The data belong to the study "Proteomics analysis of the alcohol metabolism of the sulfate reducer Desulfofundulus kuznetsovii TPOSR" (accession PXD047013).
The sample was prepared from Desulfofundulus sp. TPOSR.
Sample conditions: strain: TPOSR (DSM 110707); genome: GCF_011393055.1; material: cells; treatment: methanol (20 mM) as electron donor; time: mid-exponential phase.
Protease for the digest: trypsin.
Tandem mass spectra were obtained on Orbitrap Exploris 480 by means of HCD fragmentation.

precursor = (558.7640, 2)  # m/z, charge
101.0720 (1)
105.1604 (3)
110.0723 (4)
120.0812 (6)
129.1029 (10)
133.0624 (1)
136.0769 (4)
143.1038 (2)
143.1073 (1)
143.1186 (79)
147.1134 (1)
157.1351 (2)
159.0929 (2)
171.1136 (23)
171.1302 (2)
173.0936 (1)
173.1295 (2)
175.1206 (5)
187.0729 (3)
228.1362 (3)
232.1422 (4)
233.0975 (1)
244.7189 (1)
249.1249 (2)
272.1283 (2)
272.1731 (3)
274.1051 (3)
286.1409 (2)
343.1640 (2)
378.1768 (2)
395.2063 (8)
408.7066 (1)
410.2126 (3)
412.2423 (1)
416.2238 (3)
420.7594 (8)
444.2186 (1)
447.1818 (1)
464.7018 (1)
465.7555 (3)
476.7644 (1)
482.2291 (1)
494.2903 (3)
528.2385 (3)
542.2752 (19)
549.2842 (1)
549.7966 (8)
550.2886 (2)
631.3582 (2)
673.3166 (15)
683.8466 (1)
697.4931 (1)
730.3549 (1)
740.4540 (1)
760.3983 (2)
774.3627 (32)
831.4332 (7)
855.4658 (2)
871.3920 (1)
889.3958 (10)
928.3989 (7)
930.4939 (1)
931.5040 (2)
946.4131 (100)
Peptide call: AVGDTMFYGR, 0.99
Modifications: none
Chemical formula: C49H73N13O15S
Matched intensity: 75%
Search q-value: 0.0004
Protein: Homoserine dehydrogenase (SAMN02745219_03400, A0A1M6MCQ2)
Order not fixed by the main ion series: A1-V2
Ions assigned: {"y1+": 175.12, "y2+": 232.14, "y3+": 395.21, "y4+": 542.28, "y5+": 673.32, "y6+": 774.36, "y7+": 889.40, "y8+": 946.41, "b2+": 171.11, "b3+": 228.14, "b4+": 343.16, "y3-NH3+": 378.18, "y7-H2O+": 871.39, "y8-H2O+": 928.40, "y8-H2O++": 464.70, "a2+": 143.12, "internal TM": 233.10, "internal VGD": 272.13, "internal GDT": 274.11, "imm(F)": 120.08, "imm(Y)": 136.08}